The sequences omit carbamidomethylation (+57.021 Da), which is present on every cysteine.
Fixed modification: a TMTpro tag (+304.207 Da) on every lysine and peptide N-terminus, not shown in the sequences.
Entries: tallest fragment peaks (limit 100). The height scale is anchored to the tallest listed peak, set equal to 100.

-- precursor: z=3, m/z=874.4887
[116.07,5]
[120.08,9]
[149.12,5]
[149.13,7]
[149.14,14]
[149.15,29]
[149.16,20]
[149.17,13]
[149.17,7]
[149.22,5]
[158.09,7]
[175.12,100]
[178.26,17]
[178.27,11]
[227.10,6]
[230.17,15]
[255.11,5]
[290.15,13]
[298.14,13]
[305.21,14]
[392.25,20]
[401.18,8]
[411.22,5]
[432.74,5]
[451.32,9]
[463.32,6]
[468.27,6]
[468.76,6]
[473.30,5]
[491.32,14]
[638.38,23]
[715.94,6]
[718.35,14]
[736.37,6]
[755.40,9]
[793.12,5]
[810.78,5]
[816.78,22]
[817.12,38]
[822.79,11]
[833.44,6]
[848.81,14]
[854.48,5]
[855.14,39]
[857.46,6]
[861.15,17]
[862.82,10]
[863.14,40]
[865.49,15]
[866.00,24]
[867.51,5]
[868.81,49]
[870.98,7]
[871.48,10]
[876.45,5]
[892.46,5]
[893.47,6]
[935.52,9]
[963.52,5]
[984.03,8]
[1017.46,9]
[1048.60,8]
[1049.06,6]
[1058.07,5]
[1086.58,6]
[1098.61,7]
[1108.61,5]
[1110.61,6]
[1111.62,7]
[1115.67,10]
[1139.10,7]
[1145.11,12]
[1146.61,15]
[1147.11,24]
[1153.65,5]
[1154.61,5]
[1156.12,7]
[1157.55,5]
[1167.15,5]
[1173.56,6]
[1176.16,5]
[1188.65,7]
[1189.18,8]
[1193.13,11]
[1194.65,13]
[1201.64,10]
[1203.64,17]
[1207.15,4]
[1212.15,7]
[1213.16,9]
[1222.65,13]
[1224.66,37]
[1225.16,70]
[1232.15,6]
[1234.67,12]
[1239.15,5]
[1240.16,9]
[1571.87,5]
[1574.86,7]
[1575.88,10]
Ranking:
#1 SVFPEAIIIRPSDIFGREDR (high)
Modifications: only the fixed ones
Formula: C112[13C]7H190N30[15N]2O34
Error: +5.5 ppm
Matched intensity: 31%
Precursor neutral mass: 2620.444 Da
Order taken from the database: P4-A6, I8-R10, P11-D13, I14-E18
Peak assignments:
| m/z | ion |
|---|---|
| 120.08 | imm(F) |
| 158.09 | y1-NH3 |
| 175.12 | y1 |
| 290.15 | y2 |
| 298.14 | internal-PEA |
| 305.21 | intact tag |
| 392.25 | b1 |
| 401.18 | y3-H2O |
| 411.22 | internal-PEAI |
| 463.32 | a2 |
| 473.30 | b2-H2O |
| 491.32 | b2 |
| 638.38 | b3 |
| 715.94 | b10++ |
| 865.49 | b13++ |
| 866.00 | b13++ M+1 |
| 868.81 | parent-NH3+++ |
| 870.98 | y15-NH3++ |
| 871.48 | y15-NH3++ M+1 |
| 892.46 | y7 |
| 893.47 | y7 M+1 |
| 935.52 | b6 |
| 984.03 | y17-NH3++ |
| 1048.60 | b7 |
| 1173.56 | y10-H2O |

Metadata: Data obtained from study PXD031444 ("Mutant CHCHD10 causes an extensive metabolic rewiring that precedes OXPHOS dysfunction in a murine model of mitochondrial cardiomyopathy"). Material from Mus musculus was analysed. Sample conditions: material: heart. Protease used: trypsin. The peptide ions were fragmented by HCD; the mass spectrometer was Orbitrap Fusion Lumos.